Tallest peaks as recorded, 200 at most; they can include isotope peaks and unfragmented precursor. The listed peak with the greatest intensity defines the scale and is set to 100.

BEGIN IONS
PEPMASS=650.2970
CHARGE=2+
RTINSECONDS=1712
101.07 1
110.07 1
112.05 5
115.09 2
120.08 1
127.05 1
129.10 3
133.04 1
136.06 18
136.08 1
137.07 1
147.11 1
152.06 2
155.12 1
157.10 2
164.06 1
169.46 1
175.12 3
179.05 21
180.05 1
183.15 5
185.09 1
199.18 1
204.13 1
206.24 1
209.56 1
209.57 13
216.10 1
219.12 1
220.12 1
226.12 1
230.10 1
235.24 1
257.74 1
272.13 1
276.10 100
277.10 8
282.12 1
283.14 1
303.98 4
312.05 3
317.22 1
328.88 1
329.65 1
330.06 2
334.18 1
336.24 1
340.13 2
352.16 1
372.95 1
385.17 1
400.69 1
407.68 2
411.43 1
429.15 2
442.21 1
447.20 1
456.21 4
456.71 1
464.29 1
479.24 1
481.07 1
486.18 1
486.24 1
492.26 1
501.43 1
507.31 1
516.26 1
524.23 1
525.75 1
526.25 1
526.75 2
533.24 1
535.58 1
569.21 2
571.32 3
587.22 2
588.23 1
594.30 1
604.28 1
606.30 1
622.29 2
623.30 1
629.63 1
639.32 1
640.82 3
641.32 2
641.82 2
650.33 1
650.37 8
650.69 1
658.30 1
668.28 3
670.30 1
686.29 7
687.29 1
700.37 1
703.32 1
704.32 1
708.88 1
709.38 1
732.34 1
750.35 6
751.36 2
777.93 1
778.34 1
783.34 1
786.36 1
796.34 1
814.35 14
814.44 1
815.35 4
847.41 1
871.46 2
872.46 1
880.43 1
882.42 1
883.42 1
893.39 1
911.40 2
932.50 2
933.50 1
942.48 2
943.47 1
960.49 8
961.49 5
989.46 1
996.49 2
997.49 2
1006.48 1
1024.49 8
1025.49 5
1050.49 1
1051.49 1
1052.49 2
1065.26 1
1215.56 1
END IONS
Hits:
#1 GSHM[Oxidation]GTVQPIPC[Carbamidomethyl] | fairly high, 95%
#2 GSH[Oxidation]MGTVQPIPC[Carbamidomethyl] | very low, 5%
Localization is not certain.
Modified residues: oxidation on M4 and carbamidomethylation on C12 | Formula: C53H86N16O18S2 | Calculated mass: 1298.5747 Da | Precursor mass error: +3.6 ppm | Explained intensity: 63% | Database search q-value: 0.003 | From protein: Constitutive coactivator of PPAR-gamma-like protein 1 (FAM120A, Q6A0A9) | Specificity: one end was not made by the enzyme
Annotation (best match): 276.10 y2, 179.05 y1, 814.35 b8, 277.10 y2 iso1, 1024.49 b10, 960.49 b10-CH4SO, 686.29 b7, 750.35 b8-CH4SO, 1025.49 b10 iso1, 961.49 b10-CH4SO iso1, 815.35 b8 iso1, 456.21 b9++, 668.28 b7-H2O, 407.68 b8++, 751.36 b8-CH4SO iso1, 569.21 b6-H2O, 996.49 a10, 429.15 b4, 622.29 b7-CH4SO, 587.22 b6, 911.40 b9, 997.49 a10 iso1, 796.34 b8-H2O, 1006.48 b10-H2O, 687.29 b7 iso1, 282.12 b3, 486.24 y4, 786.36 a8, 447.20 b9-H2O++, 101.07 immonium Q, 847.41 b9-CH4SO, 133.04 immonium C(cam), 893.39 b9-H2O, 588.23 b6 iso1, 658.30 a7, 180.05 y1 iso1, 486.18 b5, 623.30 b7-CH4SO iso1, 226.12 int(QP), 110.07 immonium H, 456.71 b9++ iso1, 127.05 b2-H2O

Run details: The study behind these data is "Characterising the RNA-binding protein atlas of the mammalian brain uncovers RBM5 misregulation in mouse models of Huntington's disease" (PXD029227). The sample analysed here came from Mus musculus. Recorded for this sample: material: brain hemisphere dissociated cells; genotype: wild type (R6/2 littermate); treatment: UV cross-linked (254 nm); extract: oligo(dT) pull-down of RNA-bound peptides; method: Q Exactive HF, C18 nanoLC, DDA. The enzyme used for digestion was trypsin. These are HCD spectra.